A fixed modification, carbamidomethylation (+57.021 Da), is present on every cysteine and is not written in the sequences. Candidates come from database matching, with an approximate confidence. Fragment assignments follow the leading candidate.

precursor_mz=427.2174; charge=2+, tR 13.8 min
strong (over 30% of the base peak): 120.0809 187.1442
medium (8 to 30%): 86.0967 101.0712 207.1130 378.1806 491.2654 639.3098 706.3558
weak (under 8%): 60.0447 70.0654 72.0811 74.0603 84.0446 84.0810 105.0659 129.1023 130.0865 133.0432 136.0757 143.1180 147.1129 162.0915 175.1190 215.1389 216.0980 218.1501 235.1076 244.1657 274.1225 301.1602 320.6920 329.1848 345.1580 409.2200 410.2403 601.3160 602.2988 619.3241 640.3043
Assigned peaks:
y1 +K	147.1129
y2 +A	218.1501
y3 +C	378.1806
y4 +I	491.2654
y5 +Q	619.3241
y6 +S	706.3558
b2 +FS	235.1076
y1-H2O	129.1023
y1-NH3	130.0865
y5-NH3	602.2988
b3-H2O	345.1580
a2	207.1130
internal SQ	216.0980
internal IC	274.1225
internal SQI	329.1848
immonium S	60.0447
immonium Q-NH3	84.0446
immonium K-NH3	84.0810
immonium L/I	86.0967
immonium Q	101.0712
immonium F	120.0809
immonium C(cam)	133.0432
Likeliest peptide: FSQICAK
Certainty: firm, 99%
Mods: only the fixed ones
Chemical formula: C37H60N10O11S
Monoisotopic mass: 852.4164 Da
Cleavages seen: 6 of 6
Protein: ATP synthase F(1) complex subunit epsilon, mitochondrial (Atp5f1e, P56382)
Protein positions: 15-21
Species: Mus musculus

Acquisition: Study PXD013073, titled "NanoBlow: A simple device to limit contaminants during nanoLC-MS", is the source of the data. Species sampled: Mus musculus. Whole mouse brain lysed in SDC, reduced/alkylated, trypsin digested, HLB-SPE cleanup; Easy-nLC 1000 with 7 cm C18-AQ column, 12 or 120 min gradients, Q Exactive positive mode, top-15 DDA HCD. Experimental condition: material: brain tryptic digest; dose: 500 ng peptide injected. Protease for the digest: trypsin. The instrument in this experiment was Q Exactive; ions were fragmented by HCD.